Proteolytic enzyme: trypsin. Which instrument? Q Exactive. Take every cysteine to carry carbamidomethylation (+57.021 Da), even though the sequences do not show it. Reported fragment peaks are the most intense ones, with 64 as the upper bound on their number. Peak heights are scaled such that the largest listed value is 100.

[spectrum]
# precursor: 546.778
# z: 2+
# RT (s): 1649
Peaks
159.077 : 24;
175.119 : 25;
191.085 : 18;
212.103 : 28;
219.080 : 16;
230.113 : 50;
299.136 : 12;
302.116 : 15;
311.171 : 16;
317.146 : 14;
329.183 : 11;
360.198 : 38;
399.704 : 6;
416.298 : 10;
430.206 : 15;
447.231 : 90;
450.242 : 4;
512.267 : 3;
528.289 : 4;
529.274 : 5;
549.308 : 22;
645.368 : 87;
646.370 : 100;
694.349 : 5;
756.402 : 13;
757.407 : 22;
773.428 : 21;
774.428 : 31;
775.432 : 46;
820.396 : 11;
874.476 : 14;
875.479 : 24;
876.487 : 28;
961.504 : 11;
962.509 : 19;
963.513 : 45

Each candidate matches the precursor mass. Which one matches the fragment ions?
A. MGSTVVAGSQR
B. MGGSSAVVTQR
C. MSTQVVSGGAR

Choice C (MSTQVVSGGAR). Matched b and y ions stand at 3 for A, 2 for B and 8 for C.

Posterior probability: 0.99
Labelled peaks: 175.119 is y1, 191.085 is a2, 212.103 is int TQ-H2O, 219.080 is b2, 230.113 is int TQ, 299.136 is int STQ-H2O, 302.116 is b3-H2O, 311.171 is int TQV-H2O, 317.146 is int STQ, 329.183 is int TQV, 360.198 is y4, 430.206 is y5-NH3, 447.231 is y5, 528.289 is y6-H2O, 529.274 is y6-NH3, 645.368 is y7, 756.402 is y8-NH3, 773.428 is y8, 874.476 is y9, 961.504 is y10